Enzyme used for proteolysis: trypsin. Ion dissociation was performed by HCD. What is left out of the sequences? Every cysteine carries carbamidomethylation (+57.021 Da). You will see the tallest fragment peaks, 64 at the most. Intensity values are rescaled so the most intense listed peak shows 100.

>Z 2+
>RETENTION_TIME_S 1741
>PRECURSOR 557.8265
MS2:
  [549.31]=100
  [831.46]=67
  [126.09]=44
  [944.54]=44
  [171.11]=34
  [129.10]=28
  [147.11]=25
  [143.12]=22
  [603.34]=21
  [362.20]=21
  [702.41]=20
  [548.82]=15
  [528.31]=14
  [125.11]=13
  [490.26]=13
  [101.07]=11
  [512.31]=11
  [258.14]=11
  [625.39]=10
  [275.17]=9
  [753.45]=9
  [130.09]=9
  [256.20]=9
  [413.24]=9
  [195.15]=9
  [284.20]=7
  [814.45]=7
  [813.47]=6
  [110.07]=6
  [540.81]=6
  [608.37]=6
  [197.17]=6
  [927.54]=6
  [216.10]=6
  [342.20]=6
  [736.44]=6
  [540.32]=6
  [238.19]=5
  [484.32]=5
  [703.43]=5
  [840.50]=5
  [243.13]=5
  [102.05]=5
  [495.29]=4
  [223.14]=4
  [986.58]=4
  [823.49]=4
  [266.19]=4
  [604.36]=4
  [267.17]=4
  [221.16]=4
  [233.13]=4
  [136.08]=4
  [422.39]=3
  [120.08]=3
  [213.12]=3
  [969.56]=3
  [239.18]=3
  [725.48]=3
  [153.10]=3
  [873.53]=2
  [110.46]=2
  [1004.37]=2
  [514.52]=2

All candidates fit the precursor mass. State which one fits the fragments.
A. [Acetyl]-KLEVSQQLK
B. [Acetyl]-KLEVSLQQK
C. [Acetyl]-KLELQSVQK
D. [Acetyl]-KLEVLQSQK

D, sequence [Acetyl]-KLEVLQSQK.

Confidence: 0.99
Fragment assignments: 101.07 imm. Q; 102.05 imm. E; 129.10 y1-H2O; 130.09 y1-NH3; 143.12 a1; 147.11 y1; 171.11 b1; 216.10 int. QS; 243.13 int. LE; 256.20 a2; 258.14 y2-NH3; 266.19 b2-H2O; 267.17 b2-NH3; 275.17 y2; 284.20 b2; 342.20 int. LEV; 362.20 y3; 413.24 b3; 490.26 y4; 512.31 b4; 548.82 p-H2O++; 549.31 p-NH3++; 603.34 y5; 625.39 b5; 702.41 y6; 753.45 b6; 831.46 y7; 944.54 y8